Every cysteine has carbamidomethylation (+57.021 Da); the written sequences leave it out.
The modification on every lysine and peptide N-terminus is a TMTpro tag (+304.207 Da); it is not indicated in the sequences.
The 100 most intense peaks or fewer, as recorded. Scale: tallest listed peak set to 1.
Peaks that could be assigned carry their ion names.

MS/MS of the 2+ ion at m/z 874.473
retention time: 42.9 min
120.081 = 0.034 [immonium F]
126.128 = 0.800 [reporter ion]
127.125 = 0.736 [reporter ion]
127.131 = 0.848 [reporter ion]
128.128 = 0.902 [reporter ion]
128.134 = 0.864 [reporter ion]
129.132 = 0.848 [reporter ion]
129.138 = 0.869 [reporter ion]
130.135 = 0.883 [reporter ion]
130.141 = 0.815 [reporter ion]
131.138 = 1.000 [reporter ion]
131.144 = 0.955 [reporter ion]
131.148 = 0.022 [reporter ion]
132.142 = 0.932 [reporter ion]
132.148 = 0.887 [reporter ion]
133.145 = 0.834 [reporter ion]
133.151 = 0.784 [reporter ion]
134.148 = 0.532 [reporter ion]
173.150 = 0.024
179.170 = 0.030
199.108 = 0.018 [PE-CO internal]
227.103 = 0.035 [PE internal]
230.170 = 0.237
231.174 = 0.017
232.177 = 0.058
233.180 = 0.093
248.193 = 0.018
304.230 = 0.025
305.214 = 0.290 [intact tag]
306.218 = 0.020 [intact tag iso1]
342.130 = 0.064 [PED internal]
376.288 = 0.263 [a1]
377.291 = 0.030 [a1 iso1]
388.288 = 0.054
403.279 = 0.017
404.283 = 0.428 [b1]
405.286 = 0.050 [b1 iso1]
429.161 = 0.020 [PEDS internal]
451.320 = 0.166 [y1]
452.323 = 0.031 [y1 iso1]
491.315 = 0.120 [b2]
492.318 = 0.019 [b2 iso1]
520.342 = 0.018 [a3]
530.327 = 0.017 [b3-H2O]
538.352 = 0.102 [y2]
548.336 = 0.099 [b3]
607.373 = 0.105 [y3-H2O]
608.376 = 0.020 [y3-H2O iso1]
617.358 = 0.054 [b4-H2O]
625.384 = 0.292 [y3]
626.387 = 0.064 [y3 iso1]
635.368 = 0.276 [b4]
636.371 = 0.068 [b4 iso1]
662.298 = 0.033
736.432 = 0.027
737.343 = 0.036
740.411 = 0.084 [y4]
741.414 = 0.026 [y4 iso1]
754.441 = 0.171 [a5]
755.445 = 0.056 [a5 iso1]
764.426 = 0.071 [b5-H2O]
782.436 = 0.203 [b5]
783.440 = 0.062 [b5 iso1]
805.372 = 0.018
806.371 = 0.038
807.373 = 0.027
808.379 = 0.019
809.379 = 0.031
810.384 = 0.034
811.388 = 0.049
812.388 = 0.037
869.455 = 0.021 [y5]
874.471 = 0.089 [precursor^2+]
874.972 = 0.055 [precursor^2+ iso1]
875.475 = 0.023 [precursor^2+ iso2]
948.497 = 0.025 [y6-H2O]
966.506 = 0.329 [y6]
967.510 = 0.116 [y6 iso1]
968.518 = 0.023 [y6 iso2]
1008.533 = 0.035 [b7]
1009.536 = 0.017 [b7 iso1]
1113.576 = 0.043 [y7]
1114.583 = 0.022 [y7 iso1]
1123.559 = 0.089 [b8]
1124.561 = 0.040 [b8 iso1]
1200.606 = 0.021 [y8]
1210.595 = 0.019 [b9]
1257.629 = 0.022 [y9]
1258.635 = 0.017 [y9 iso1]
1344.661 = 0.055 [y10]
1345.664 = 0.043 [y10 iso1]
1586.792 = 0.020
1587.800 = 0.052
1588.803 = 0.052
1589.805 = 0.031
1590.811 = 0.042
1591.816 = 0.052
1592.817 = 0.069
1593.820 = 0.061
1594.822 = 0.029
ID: VSGSFPEDSSK
Est. probability: 99%
Modifications: only the fixed ones; Elemental formula: C64[13C]14H124N14[15N]4O26; Theoretical neutral mass: 1746.9285 Da; Protein match: Syntaxin-7 (STX7, O15400); Organism: Homo sapiens; Observed mass: 1746.931 Da

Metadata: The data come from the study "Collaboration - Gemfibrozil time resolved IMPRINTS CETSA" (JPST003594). The origin of the sample is Homo sapiens. Experimental condition: strain: PC3; fraction: 8. Digestion of the proteins employed trypsin. The measurements used Q Exactive as the mass spectrometer and HCD for fragmentation.